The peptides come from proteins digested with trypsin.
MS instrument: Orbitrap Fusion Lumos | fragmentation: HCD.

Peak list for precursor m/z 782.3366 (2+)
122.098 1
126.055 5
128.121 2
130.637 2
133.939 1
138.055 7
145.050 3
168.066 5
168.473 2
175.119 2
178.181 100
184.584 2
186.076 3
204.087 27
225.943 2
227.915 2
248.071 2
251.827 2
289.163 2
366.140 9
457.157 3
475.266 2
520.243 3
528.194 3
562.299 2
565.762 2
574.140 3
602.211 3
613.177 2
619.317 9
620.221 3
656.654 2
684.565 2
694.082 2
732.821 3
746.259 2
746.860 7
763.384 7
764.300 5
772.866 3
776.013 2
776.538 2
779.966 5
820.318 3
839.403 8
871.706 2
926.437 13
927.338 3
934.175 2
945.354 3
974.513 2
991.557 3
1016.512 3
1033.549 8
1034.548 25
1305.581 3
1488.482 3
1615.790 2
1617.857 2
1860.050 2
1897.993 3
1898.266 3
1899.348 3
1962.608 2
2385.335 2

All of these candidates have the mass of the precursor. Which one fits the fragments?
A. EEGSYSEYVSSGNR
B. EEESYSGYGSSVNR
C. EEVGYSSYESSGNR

EEESYSGYGSSVNR, listed as B. The matched b and y ions number 6 for A, 9 for B and 4 for C.

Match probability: 0.99
Ions assigned: 175.119 y1, 289.163 y2, 475.266 y4, 562.299 y5, 619.317 y6, 839.403 y8, 926.437 y9, 1305.581 y12, 945.354 b8, 457.157 b4-H2O, 620.221 b5-H2O, 927.338 b8-H2O